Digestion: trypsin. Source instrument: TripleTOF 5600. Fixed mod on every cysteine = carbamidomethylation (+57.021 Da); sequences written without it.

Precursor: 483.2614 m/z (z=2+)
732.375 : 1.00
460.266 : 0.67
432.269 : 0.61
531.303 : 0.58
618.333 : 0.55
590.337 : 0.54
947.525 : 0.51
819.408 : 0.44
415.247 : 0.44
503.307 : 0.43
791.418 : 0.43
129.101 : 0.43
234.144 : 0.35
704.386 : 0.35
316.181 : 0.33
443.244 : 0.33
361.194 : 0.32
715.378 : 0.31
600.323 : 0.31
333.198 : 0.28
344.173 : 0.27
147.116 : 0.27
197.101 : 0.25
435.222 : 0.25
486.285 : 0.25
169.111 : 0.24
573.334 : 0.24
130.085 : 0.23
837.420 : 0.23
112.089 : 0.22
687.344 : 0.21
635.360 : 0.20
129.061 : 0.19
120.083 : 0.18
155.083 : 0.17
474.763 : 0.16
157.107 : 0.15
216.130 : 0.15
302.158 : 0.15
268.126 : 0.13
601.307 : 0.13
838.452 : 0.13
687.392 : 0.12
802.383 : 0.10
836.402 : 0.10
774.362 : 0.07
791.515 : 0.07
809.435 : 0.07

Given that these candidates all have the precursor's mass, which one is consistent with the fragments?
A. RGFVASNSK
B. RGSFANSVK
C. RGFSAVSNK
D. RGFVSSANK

(A)
Ion types: b and y; matched: 9 for A, 2 for B, 4 for C and 4 for D.

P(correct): 99%
Assigned peaks: 120.083 (F immonium), 129.101 (y1-H2O+), 130.085 (y1-NH3+), 147.116 (y1+), 197.101 (b2-NH3+), 234.144 (y2+), 333.198 (a3+), 344.173 (b3-NH3+), 361.194 (b3+), 432.269 (a4+), 435.222 (y4+), 443.244 (b4-NH3+), 460.266 (b4+), 503.307 (a5+), 531.303 (b5+), 590.337 (a6+), 600.323 (b6-H2O+), 601.307 (b6-NH3+), 618.333 (b6+), 704.386 (a7+), 732.375 (b7+), 791.418 (a8+), 802.383 (b8-NH3+), 819.408 (b8+)